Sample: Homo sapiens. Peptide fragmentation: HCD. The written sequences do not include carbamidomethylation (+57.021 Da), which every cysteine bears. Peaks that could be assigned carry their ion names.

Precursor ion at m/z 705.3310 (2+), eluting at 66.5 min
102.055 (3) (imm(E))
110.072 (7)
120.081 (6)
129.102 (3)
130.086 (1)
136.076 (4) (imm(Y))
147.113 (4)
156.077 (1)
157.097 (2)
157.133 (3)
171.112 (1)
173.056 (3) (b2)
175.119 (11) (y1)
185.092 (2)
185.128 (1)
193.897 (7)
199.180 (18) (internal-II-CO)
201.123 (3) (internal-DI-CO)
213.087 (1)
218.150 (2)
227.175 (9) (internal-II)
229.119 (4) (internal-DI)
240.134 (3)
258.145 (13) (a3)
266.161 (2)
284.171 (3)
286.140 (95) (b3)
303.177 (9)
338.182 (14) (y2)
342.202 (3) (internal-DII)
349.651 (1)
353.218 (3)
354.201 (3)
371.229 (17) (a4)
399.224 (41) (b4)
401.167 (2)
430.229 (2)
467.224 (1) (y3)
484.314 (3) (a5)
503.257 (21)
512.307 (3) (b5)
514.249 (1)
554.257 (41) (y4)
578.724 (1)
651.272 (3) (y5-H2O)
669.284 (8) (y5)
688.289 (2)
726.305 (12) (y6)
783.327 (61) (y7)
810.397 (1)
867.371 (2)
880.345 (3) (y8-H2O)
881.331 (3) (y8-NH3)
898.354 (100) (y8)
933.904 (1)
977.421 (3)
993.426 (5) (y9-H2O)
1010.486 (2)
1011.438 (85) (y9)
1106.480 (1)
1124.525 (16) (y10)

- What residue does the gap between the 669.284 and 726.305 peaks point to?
  Observed 57.021, residue mass 57.021, matched to glycine (G).

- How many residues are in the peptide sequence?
  13 residues long.

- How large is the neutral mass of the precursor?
  From (m/z − 1.00728) × 2 we get 1408.647 Da.

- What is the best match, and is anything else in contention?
  GDIIIDGGN[Deamidated]SEYR, 0.99

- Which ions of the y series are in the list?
  y1, y2, y3, y4, y5, y6, y7, y8, y9 and y10.

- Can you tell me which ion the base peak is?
  It is y8 at m/z 898.354: the last 8 residues (DGGNSEYR), charge 1+.

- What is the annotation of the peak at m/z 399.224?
  The peak at m/z 399.224 is the ion b4, which here means the first 4 residues (GDII), charge 1+.